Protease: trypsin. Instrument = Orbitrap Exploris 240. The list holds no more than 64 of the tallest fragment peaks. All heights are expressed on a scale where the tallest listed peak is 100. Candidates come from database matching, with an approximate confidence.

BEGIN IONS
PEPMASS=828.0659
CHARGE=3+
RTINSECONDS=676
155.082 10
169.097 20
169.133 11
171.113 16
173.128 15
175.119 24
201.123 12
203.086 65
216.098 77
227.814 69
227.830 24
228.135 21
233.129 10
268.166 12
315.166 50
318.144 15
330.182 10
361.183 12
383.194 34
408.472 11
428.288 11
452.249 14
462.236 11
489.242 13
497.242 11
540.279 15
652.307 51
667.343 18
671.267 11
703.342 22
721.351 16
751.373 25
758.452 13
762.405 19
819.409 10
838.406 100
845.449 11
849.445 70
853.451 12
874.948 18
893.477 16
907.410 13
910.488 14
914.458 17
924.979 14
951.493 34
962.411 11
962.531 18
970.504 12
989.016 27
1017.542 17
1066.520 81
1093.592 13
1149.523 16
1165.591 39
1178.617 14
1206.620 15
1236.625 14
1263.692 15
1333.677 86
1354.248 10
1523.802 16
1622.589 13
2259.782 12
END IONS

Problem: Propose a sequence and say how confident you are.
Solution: SQVFSTAADNQPAVDISVYQGER 99%

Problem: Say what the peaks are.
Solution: [(838.41, "y7"), (1333.68, "y12"), (1066.52, "y9"), (216.10, "b2"), (652.31, "y5"), (315.17, "b3"), (1165.59, "y10"), (951.49, "y8"), (383.19, "internal PAVD"), (751.37, "y6"), (175.12, "y1"), (703.34, "b7-H2O"), (228.14, "internal QV"), (169.10, "internal PA"), (667.34, "y12^2"), (721.35, "b7"), (171.11, "internal AV"), (1149.52, "b11"), (318.14, "y5-NH3^2"), (173.13, "internal IS-CO"), (1236.63, "y11"), (489.24, "y4"), (907.41, "b9"), (201.12, "internal IS"), (268.17, "internal PAV"), (361.18, "y3"), (462.24, "b4")]

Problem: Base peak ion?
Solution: The peak at m/z 838.406 is y7: the last 7 residues (SVYQGER), charge 1+.

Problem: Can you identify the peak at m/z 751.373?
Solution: m/z 751.373 = y6; the last 6 residues (VYQGER), charge 1+.

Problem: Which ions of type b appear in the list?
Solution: b2, b3, b4, b7, b9 and b11.

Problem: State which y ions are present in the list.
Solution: y1, y3, y4, y5, y6, y7, y8, y9, y10, y11 and y12.